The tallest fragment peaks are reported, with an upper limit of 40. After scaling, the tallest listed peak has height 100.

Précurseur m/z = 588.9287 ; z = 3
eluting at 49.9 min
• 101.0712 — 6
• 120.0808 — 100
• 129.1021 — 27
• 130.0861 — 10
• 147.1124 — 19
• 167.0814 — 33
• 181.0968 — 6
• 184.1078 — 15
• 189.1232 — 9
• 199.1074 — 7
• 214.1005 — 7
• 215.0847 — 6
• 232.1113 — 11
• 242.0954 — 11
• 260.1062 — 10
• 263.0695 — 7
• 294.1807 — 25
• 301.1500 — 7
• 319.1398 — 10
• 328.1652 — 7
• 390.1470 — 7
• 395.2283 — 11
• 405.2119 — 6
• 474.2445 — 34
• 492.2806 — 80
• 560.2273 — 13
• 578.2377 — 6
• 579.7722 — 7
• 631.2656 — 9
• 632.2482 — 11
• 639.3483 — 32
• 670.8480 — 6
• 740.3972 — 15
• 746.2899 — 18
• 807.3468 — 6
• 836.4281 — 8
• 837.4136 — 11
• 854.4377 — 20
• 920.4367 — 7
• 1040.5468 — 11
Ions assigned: 147.11 is y_1; 294.18 is y_2; 395.23 is y_3; 492.28 is y_4; 639.35 is y_5; 740.40 is y_6; 854.44 is y_7; 260.11 is b_2; 578.24 is b_5; 129.10 is y_1-H2O; 130.09 is y_1-NH3; 836.43 is y_7-H2O; 837.41 is y_7-NH3; 242.10 is b_2-H2O; 390.15 is b_3-NH3; 560.23 is b_5-H2O; 631.27 is b_6-H2O; 632.25 is b_6-NH3; 746.29 is b_7-H2O; 101.07 is a_1; 232.11 is a_2; 181.10 is int. PT-H2O; 199.11 is int. PT; 263.07 is int. DM(+15.99); 319.14 is int. FGN; 120.08 is F immonium
First choice: QMFGNADM(+15.99)NTFPTFK
Match confidence: high, 99%
Modified residues: oxidation on M8; Calculated mass: 1763.7647 Da; Precursor error: -0.3 ppm; Cleavages seen: 9 of 14; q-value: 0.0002; Protein: ATP synthase peripheral stalk subunit F6, mitochondrial (ATP5PF, P18859); Residues: 80-94; Organism: Homo sapiens; Stretches of unproven order: Q1-M2, F3-N5, A6-M8

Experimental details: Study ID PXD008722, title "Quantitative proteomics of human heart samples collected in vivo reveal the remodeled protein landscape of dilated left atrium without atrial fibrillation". Material from Homo sapiens was analysed. Conditions of this sample: material: right atrium biopsy; clinical group: mitral valve regurgitation; fraction: 2. Enzyme: trypsin. Measured on Q Exactive (HCD).